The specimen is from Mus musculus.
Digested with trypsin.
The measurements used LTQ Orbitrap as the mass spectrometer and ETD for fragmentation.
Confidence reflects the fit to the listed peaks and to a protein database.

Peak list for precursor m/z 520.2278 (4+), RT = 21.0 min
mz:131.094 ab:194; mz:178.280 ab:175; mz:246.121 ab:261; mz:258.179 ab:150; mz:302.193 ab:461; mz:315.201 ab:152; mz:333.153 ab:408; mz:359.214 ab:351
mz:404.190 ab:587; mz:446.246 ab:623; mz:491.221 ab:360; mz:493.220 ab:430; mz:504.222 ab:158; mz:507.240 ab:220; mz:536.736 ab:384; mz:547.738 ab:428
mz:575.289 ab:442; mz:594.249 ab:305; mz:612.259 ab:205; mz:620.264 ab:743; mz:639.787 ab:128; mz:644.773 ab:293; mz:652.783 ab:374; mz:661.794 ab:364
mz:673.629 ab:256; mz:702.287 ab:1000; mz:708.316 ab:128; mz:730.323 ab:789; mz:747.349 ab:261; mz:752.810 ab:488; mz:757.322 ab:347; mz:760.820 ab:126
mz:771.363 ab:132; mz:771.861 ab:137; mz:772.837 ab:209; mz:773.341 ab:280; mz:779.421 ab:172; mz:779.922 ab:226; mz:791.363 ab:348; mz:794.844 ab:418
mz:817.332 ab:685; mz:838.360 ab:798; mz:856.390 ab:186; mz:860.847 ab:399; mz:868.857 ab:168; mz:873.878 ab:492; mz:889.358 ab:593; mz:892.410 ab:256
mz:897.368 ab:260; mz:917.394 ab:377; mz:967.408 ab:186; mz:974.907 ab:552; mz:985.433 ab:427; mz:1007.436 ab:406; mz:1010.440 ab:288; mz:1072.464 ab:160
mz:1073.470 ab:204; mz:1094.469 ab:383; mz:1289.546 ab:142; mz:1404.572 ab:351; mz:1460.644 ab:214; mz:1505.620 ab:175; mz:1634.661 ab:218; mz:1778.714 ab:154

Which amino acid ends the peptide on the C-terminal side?
K (lysine).

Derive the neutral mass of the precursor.
Mass (neutral) 2076.882 Da, computed as (m/z − 1.00728) × 4.

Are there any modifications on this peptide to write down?
None.

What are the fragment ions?
y5 (507.240); y7 +HE (773.341); z1 +K (131.094); z2 +D (246.121); z3 +S (333.153); z4 +A (404.190); z5 +S (491.221); z6 +E (620.264); z7 +H (757.322); z8 +V (856.390); z9 +E (985.433); z9++ (493.220); z10 +S (1072.464); z10++ (536.736); z11++ +D (594.249); z12++ +T (644.773); z13++ +D (702.287); z14++ +T (752.810); z15++ +E (817.332); z16++ +S (860.847); z17++ +G (889.358); z18++ +R (967.408); c2 +QR (302.193); c3 +G (359.214); c4 +S (446.246); c5 +E (575.289); c7 +TD (791.363); c8 +T (892.410); c9 +D (1007.436); c9++ (504.222); c10 +S (1094.469); c10++ (547.738); c11++ +E (612.259); c12++ +V (661.794); c13++ +H (730.323); c14++ +E (794.844); c15++ +S (838.360); c16++ +A (873.878); c17++ +S (917.394); c18++ +D (974.907); z10+H (1073.470); z12+H (1289.546); z13+H (1404.572); z14+H (1505.620); z15+H (1634.661); z17+H (1778.714)

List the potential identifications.
QRGSETDTDSEVHESASDK [99%]

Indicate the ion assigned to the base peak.
m/z 702.287 is assigned as z13++, that is, the last 13 residues (DTDSEVHESASDK), charge 2+.

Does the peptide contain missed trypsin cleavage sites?
1 missed: after R2.

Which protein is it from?
Protein PRRC2C (Prrc2c, Q3TLH4), residues 1233 to 1251.

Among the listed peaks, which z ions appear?
z1, z2, z3, z4, z5, z6, z7, z8, z9, z10, z11, z12, z13, z14, z15, z16, z17 and z18.